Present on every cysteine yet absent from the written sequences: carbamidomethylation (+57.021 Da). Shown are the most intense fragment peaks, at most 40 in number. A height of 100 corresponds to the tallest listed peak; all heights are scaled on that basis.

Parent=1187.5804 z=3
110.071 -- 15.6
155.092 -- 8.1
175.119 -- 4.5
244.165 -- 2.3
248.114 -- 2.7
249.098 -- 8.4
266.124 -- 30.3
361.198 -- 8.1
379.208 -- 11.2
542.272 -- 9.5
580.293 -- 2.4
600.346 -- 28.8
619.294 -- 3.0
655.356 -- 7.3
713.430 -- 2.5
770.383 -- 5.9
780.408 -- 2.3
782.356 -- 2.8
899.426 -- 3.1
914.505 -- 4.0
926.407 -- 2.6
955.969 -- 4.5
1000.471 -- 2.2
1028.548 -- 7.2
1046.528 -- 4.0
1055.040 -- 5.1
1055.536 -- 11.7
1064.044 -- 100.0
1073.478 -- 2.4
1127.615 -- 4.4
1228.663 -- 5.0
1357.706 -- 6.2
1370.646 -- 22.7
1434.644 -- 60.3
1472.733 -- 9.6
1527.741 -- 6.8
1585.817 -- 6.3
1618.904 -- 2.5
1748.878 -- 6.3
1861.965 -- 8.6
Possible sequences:
* [+42.0106]-NVVNEYSSELEKHQLYIDETVNSNIPTNLR	very likely, 90%
Elemental formula: C154H242N42O55; Organism: Homo sapiens; Order not shown by the fragments: N1-K12, H13-Q14, S23-N24, P26-L29
Ions assigned:
mz,ion
175.119,y1
600.346,y5
713.430,y6
914.505,y8
1028.548,y9
1127.615,y10
1228.663,y11
1357.706,y12
1472.733,y13
1585.817,y14
1748.878,y15
1861.965,y16
1064.044,y18(2+)
1055.040,y18-H2O(2+)
1055.536,y18-NH3(2+)
266.124,internal-HQ
379.208,internal-HQL
542.272,internal-HQLY
110.071,immonium H

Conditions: Material from Homo sapiens was analysed. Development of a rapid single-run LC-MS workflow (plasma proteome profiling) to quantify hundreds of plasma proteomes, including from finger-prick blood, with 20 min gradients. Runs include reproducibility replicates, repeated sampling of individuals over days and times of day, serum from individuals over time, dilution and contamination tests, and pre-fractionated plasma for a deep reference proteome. Peptides were fragmented with HCD.